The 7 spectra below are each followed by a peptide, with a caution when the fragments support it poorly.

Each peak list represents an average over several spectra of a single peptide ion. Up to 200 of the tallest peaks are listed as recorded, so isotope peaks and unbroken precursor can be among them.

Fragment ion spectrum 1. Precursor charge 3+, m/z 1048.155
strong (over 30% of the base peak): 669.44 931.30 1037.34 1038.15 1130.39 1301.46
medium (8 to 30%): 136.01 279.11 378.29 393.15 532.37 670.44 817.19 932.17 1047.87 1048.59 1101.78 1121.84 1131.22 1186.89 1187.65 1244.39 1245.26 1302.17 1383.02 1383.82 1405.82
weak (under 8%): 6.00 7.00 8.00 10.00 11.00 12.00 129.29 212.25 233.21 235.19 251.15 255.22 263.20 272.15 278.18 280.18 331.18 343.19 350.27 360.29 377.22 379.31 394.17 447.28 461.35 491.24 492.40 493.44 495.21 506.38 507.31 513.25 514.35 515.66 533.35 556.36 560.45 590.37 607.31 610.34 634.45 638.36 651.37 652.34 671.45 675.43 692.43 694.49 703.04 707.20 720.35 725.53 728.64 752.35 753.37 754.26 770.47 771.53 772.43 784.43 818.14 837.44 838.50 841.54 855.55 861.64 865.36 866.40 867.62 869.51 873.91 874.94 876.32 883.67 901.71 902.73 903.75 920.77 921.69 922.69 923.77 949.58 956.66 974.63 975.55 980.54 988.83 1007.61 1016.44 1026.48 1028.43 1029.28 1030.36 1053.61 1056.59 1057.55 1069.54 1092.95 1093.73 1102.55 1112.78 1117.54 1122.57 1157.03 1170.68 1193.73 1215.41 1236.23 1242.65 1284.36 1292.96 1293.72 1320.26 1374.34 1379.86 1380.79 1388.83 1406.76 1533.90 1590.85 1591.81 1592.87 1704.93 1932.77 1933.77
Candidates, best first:
  YDVYNDLGEPDGGN[+0.9840]PRPILGGSADHPYPR - confident
Modified residues: deamidation on N14 | Theoretical neutral mass: 3141.4428 Da
Fragment ions:
ion	m/z
immonium Y	136.01
a2	251.15
y2-NH3	255.22
y2	272.15
b2	279.11
a3	350.27
b3-H2O	360.29
b3	378.29
b3 isotope	379.31
y6++	393.15
y4	532.37
y4 isotope	533.35
b5-NH3	638.36
y5	669.44
y5 isotope	670.44
b6-H2O	752.35
b6-NH3	753.37
b6-NH3 isotope	754.26
b6	770.47
y6	784.43
y15++	817.19
y7-H2O	837.44
b17++ or y18++	931.30
y20++	1037.34
y10	1056.59
y10 isotope	1057.55
b9	1069.54
y22-H2O++	1121.84
y22++	1130.39
y23++	1186.89
y24++	1244.39
y25++	1301.46
y13	1379.86
y13 isotope	1380.79
y26++	1383.02

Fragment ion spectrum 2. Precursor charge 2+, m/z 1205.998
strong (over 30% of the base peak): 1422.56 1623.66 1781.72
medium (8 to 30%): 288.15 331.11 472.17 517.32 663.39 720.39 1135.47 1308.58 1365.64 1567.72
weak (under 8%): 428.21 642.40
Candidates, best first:
  WTDNIGTGGSGGSSWGGGGGGDDSNR - probable
Modified residues: none | Theoretical neutral mass: 2409.9806 Da
Fragment ions:
ion	m/z
b2	288.15
b4	517.32
y6	663.39
y7	720.39
y14	1308.58
y15	1365.64
y16	1422.56
y19	1623.66
y21	1781.72

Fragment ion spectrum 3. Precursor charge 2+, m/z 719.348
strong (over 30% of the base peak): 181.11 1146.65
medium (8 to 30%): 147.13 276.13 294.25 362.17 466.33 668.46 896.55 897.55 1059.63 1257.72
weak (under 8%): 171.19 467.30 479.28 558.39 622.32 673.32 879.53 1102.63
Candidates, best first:
  YQSYDLTTATFK - confident
Modified residues: none | Theoretical neutral mass: 1436.6824 Da
Fragment ions:
ion	m/z
y1	147.13
y2-H2O	276.13
y2	294.25
b3-NH3	362.17
y4	466.33
y4 isotope	467.30
y6	668.46
y8-NH3	879.53
y8	896.55
y8 isotope	897.55
y9	1059.63
y10	1146.65
y11-NH3	1257.72

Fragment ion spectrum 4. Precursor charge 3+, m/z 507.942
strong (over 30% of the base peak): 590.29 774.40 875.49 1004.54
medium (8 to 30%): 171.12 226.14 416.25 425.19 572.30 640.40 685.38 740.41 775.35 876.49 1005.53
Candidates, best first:
  VSTTEETAISSLKR - probable
Modified residues: none | Theoretical neutral mass: 1520.8046 Da
Fragment ions:
ion	m/z
y3	416.25
y5-H2O	572.30
y5	590.29
y6-H2O	685.38
y7	774.40
y7 isotope	775.35
y8	875.49
y8 isotope	876.49
y9	1004.54
y9 isotope	1005.53

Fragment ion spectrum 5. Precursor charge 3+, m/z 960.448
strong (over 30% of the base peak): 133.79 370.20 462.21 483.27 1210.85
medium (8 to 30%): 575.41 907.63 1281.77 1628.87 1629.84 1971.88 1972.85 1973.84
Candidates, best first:
  WNC[+57.0215]IPGAPAQRPPPQC[+57.0215]AAAAAPFDC[+57.0215]R - possible
Fragment ions:
ion	m/z
y8	907.63
y15	1628.87
y15 isotope	1629.84
b18	1972.85
b18 isotope	1973.84

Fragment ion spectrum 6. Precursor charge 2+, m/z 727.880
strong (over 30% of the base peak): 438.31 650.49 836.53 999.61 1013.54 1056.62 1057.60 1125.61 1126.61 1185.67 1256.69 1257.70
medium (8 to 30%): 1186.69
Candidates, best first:
  VVAEGYADLVAYGK - confident
Modified residues: none | Theoretical neutral mass: 1453.7453 Da
Fragment ions:
ion	m/z
y4	438.31
y6	650.49
y8	836.53
y9	999.61
y10	1056.62
y10 isotope	1057.60
y11	1185.67
y11 isotope	1186.69
y12	1256.69
y12 isotope	1257.70

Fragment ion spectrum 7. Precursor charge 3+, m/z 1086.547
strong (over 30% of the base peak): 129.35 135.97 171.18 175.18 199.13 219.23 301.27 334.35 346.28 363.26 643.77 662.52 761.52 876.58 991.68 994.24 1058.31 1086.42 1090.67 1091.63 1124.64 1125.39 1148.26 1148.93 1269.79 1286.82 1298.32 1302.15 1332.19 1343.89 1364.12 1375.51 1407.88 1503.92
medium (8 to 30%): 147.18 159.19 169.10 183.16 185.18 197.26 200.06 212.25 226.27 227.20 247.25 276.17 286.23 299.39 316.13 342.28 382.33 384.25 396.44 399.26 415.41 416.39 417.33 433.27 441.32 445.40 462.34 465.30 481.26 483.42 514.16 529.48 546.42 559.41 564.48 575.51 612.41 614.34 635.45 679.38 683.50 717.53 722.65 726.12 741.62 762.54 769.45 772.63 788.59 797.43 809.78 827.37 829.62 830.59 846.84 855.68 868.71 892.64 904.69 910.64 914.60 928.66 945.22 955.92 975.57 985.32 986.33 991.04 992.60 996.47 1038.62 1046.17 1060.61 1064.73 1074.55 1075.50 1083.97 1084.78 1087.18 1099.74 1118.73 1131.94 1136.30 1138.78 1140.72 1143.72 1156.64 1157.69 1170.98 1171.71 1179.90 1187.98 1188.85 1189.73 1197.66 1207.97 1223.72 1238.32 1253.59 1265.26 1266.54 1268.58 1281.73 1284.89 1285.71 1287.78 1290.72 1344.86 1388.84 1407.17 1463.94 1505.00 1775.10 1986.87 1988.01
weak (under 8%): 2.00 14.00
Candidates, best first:
  VVFVSMGYIM[+15.9949]KPDGTLC[+57.0215]GPVVDDVSLVSTR - confident
Modified residues: oxidation on M10 and carbamidomethylation on C17 | Theoretical neutral mass: 3256.6182 Da
Fragment ions:
ion	m/z
immonium Y	135.97
a2	171.18
y1	175.18
b2	199.13
y2	276.17
b3	346.28
y3	363.26
b4	445.40
y4	462.34
y5	575.51
a6	635.45
y6	662.52
y7	761.52
y7 isotope	762.54
y8	876.58
y9	991.68
y9 isotope	992.60
y19++	994.24
y20++	1058.31
y10	1090.67
y10 isotope	1091.63
b21-H2O++	1125.39
y21++	1131.94
b10	1143.72
y11-H2O	1171.71
y11	1189.73
y23++	1269.79
y12	1286.82
y12 isotope	1287.78
y24++	1298.32
y13	1343.89
y13 isotope	1344.86
y25++	1364.12
y14	1503.92
y14 isotope	1505.00
y17	1775.10

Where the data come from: This sample is of Zea mays origin. Frag. method: HCD. Fragments were measured at unit resolution, so match them within 0.5 m/z.